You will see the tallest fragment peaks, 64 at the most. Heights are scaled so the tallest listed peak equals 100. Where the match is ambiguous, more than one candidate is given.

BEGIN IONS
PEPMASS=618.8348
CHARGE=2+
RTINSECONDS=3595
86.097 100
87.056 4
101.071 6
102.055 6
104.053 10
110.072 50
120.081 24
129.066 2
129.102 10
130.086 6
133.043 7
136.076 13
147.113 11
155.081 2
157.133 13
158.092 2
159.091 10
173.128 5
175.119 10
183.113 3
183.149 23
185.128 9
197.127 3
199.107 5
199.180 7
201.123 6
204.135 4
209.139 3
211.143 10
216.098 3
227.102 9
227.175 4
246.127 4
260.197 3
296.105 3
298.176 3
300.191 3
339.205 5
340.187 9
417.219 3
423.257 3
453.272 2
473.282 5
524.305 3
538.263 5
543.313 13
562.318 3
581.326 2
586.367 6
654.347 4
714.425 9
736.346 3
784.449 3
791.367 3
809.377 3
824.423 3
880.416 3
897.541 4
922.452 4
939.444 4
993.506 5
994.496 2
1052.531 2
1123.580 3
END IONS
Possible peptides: {"IALDNWTYIK": 0.95}
Mods: none
Chemical formula: C59H89N13O16
Theoretical neutral mass: 1235.6550 Da
Backbone bonds with an ion: 8 of 9
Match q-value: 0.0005
Peptide ends: one end was not made by the enzyme
Fragment matches:
- y1+ +K, 147.113
- y2+ +I, 260.197
- y3+ +Y, 423.257
- y4+ +T, 524.305
- y6+ +NW, 824.423
- y7+ +D, 939.444
- y8+ +L, 1052.531
- y9+ +A, 1123.580
- b2+ +IA, 185.128
- y1-H2O+, 129.102
- y1-NH3+, 130.086
- a2+, 157.133
- L/I immonium, 86.097
- N immonium, 87.056
- Y immonium, 136.076
- W immonium, 159.091

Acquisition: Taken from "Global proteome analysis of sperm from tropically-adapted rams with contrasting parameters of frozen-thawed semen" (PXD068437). This sample is of Ovis aries origin. Experimental condition: strain: hair sheep. Proteolysis was carried out with trypsin. Instrument used: Q Exactive Plus.